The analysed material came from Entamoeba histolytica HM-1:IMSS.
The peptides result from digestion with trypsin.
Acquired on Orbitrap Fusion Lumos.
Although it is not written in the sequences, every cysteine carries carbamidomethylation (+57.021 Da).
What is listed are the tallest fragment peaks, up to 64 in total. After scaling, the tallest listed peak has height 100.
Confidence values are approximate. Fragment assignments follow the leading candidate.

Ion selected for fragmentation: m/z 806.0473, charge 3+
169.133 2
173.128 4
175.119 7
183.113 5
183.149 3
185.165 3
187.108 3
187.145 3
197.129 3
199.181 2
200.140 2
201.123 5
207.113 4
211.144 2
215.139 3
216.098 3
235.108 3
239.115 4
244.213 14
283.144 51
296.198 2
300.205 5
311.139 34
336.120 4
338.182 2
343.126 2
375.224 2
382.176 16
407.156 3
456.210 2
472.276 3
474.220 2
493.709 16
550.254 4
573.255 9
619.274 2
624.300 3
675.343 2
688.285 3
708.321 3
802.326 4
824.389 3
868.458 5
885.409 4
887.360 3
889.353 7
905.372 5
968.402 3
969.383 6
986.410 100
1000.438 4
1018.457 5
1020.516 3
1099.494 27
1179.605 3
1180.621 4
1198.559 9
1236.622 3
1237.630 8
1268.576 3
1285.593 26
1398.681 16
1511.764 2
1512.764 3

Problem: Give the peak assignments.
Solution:
- 175.119: y1
- 207.113: y3++
- 573.255: y4
- 688.285: y5
- 802.326: y6
- 889.353: y7
- 986.410: y8
- 493.709: y8++
- 1099.494: y9
- 550.254: y9++
- 1198.559: y10
- 1285.593: y11
- 1398.681: y12
- 1511.764: y13
- 311.139: b2
- 382.176: b3
- 905.372: b8
- 1018.457: b9
- 968.402: y8-H2O
- 969.383: y8-NH3
- 1268.576: y11-NH3
- 887.360: b8-H2O
- 1000.438: b9-H2O
- 283.144: a2
- 173.128: internal IS-CO
- 183.113: internal IS-H2O
- 183.149: internal LP-CO
- 187.108: internal SV
- 187.145: internal TI-CO
- 197.129: internal TI-H2O
- 201.123: internal IS
- 211.144: internal LP
- 215.139: internal TI
- 235.108: internal AY
- 239.115: internal HT
- 336.120: internal YGD
- 407.156: internal AYGD
- 1512.764: y13 13C

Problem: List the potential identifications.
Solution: YFAYGDSTIISVLPSNDCHTR (near certain, 99%)

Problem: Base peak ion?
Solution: The peak at m/z 986.410 is assigned to y8, which represents the last 8 residues (PSNDCHTR), charge 1+.

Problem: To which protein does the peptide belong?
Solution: Rap-GAP domain-containing protein (EHI_138990, B1N3Q0), residues 975 to 995.

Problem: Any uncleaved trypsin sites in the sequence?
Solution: Count: 0.